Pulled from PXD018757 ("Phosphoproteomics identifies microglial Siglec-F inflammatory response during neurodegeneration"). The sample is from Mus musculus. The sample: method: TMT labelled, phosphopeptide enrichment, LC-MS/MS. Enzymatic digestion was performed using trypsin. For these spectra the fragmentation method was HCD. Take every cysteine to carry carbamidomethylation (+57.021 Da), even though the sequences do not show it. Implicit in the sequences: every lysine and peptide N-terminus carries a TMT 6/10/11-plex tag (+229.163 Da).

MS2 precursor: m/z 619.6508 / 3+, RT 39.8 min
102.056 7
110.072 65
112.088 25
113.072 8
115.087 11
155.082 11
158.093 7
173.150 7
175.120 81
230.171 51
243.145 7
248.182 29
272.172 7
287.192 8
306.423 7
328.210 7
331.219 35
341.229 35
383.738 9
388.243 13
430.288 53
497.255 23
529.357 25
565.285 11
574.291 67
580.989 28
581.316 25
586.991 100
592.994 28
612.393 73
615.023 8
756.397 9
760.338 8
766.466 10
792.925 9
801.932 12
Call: TVVT[+79.9663]PGPAGQHDGRR - 99%
Chemical formula: C72[13C]4H127N25[15N]O26P | Calculated monoisotopic mass: 1855.9257 Da | Mass error: +2.6 ppm | Explained intensity: 72% | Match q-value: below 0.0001
Assignments: 110.07 immonium H, 112.09 immonium R-NH3, 155.08 internal PG, 158.09 y1-NH3, 175.12 y1, 230.17 tag ion, 331.22 b1, 388.24 y3, 430.29 b2, 497.26 y9²⁺, 529.36 b3, 565.29 y11-H2O²⁺, 574.29 y11²⁺, 586.99 precursor-H3PO4³⁺, 612.39 b4-H3PO4, 766.47 b6-H3PO4, 792.93 b14-H3PO4²⁺